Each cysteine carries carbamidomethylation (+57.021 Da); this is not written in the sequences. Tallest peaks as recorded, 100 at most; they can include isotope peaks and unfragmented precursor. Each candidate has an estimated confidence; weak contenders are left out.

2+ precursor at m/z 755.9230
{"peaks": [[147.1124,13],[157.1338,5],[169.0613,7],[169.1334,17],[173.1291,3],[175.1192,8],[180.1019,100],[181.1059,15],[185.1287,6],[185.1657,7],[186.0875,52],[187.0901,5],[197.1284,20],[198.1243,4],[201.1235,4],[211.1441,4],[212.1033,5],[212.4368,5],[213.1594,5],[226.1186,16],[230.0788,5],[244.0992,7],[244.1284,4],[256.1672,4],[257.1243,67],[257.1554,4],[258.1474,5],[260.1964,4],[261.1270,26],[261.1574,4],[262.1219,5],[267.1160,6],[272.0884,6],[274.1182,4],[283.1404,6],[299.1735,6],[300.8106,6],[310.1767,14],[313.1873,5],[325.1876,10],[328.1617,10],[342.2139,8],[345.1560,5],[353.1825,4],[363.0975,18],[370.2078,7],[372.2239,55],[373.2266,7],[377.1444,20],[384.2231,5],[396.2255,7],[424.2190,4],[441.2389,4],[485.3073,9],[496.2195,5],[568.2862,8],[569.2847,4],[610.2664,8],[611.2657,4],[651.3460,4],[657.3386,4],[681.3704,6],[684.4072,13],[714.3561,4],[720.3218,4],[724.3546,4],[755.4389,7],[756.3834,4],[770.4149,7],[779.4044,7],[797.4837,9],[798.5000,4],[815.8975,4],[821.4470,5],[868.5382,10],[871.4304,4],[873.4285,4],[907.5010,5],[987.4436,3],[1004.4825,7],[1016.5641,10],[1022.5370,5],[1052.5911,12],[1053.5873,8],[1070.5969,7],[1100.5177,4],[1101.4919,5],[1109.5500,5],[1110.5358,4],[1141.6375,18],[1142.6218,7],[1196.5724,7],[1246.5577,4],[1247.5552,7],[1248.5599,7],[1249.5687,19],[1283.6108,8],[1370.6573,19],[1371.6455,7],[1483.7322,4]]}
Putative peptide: ANAIAW(+15.99)ALAQIPQK (75%)
Measured neutral mass: 1509.831 Da
Annotation: y1 at 147.1124, b2-NH3 at 169.0613, b2 at 186.0875, b2 M+1 at 187.0901, AIA internal at 256.1672, b3 at 257.1243, y2-NH3 at 258.1474, NAI internal at 299.1735, LAQ internal at 313.1873, a4 at 342.2139, AW(+15.99)A internal at 345.1560, b4-NH3 at 353.1825, b4 at 370.2078, y3 at 372.2239, y3 M+1 at 373.2266, ALAQ internal at 384.2231, b5-NH3 at 424.2190, y4 at 485.3073, y6 at 684.4072, b7 at 714.3561, y7 at 797.4837, y9 at 1070.5969, y10 at 1141.6375

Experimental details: The sample is from Rattus norvegicus. The sample: strain: Sprague-Dawley; material: liver; treatment: none (standard diet alone); dose: 0 mg/kg body weight; medium: standard diet; time: 12 weeks. The proteins had been digested by trypsin. Data were collected with HCD fragmentation on Q Exactive.